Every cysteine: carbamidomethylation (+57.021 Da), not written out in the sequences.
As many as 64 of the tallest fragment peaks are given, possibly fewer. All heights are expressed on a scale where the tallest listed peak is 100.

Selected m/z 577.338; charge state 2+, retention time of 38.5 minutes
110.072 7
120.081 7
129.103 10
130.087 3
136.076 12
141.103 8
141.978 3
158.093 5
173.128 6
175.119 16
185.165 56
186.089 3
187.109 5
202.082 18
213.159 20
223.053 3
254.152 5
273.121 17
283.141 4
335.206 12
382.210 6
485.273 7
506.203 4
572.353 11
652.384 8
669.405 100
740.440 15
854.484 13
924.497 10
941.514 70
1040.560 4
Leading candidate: LVSNAPGVQIR (confidence 0.99)
Matched intensity: 85% | Bond coverage: 6 of 10 | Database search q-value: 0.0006 | From protein: Phosphatidylcholine-sterol acyltransferase (LCAT, P04180) | Protein's organism: Homo sapiens
Peak assignments:
ion	m/z
y1-NH3	158.093
y1	175.119
a2	185.165
internal NA	186.089
internal VS	187.109
internal SN	202.082
b2	213.159
internal PGV	254.152
internal SNA	273.121
internal NAP	283.141
y6^2	335.206
internal PGVQ	382.210
b5	485.273
y5	572.353
y6-NH3	652.384
y6	669.405
y7	740.440
y8	854.484
y9-NH3	924.497
y9	941.514

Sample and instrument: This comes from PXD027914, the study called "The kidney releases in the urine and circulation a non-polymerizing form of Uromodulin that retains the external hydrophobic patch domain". The sample was obtained from Homo sapiens. Cleavage enzyme: trypsin. The spectra were recorded with HCD fragmentation.